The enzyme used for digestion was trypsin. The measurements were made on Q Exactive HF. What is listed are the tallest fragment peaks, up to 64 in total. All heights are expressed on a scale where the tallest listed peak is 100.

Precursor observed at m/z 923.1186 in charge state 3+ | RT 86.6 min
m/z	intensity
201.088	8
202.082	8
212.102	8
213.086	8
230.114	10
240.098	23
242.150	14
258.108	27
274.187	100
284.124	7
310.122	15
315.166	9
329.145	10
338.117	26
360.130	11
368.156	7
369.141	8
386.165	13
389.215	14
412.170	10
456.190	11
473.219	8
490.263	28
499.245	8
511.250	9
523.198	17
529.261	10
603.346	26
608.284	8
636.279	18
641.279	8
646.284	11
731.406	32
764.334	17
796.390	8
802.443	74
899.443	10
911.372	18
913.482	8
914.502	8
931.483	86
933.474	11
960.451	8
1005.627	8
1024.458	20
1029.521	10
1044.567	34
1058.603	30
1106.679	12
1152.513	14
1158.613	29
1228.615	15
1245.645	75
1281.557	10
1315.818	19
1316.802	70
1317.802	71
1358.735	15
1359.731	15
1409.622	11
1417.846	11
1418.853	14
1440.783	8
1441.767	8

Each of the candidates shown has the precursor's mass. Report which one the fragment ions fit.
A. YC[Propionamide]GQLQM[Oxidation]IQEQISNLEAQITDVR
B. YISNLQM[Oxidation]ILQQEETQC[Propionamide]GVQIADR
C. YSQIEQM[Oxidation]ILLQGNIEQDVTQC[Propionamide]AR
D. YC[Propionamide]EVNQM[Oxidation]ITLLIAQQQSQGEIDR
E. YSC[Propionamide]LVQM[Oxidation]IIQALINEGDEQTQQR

A
In terms of matched b and y ions, the counts are 20 for A, 0 for B, 0 for C, 1 for D and 0 for E.

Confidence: very high
Fragment annotation: 201.088: int. EA, 202.082: int. SN, 230.114: int. QE-CO, 240.098: int. QE-H2O, 242.150: int. QL, 258.108: int. QE, 274.187: y2, 310.122: a2, 315.166: int. ISN, 329.145: int. EAQ, 338.117: b2, 368.156: int. QEQ-H2O, 386.165: int. QEQ, 389.215: y3, 473.219: int. C[Propionamide]GQL, 490.263: y4, 523.198: b4, 603.346: y5, 608.284: a5, 636.279: b5, 731.406: y6, 764.334: b6, 802.443: y7, 911.372: b7, 913.482: y8-H2O, 931.483: y8, 1024.458: b8, 1044.567: y9, 1152.513: b9, 1158.613: y10, 1228.615: y11-NH3, 1245.645: y11, 1281.557: b10, 1358.735: y12, 1359.731: y12 M+1, 1409.622: b11